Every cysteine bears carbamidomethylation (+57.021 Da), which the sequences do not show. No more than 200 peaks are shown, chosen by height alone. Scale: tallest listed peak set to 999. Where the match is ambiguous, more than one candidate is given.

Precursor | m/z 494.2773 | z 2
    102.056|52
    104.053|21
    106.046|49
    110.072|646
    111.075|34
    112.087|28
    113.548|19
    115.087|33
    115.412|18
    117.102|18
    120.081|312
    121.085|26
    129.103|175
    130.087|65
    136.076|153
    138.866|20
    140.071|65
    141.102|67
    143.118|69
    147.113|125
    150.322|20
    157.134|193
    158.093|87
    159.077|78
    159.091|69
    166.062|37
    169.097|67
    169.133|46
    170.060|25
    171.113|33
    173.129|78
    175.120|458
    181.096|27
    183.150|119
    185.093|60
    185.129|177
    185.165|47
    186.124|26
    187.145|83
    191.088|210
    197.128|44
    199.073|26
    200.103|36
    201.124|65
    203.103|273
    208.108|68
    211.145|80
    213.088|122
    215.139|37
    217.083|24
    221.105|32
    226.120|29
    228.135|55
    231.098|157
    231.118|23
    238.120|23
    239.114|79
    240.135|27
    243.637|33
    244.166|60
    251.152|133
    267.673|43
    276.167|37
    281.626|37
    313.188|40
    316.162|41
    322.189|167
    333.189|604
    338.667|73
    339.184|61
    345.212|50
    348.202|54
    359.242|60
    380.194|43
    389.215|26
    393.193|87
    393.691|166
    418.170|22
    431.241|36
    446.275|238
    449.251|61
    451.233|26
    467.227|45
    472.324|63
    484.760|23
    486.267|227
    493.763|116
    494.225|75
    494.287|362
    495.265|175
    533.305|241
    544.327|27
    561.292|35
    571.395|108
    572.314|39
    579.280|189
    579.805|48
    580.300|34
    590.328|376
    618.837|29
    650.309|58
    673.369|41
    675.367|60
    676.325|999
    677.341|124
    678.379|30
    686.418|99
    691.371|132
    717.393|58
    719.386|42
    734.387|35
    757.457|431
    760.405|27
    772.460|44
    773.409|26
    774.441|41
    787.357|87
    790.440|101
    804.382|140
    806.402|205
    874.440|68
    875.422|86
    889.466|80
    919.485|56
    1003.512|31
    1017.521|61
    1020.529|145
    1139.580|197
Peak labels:
175.120 y1
359.242 y3
472.324 y4
571.395 y5
686.418 y6
757.457 y7
231.098 b2
158.093 y1-NH3
213.088 b2-H2O
203.103 a2
102.056 imm. E
112.087 imm. R-NH3
Call: TEADVLALR, 0.99
Formula: C42H74N12O15
Calculated mass: 986.5397 Da
Precursor error: +0.4 ppm
Backbone bonds with an ion: 6 of 8
Stretches of unproven order: T1-E2, A7-L8

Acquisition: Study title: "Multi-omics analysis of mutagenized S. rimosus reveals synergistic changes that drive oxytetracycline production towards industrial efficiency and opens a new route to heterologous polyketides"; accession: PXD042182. The origin of the sample is Streptomyces rimosus subsp. rimosus. The sample: material: cells. The proteins had been digested by trypsin. Mass spectrometer: Q Exactive HF. Peaks come from MaxQuant's processed lists, in which most multiply charged fragments are given as 1+.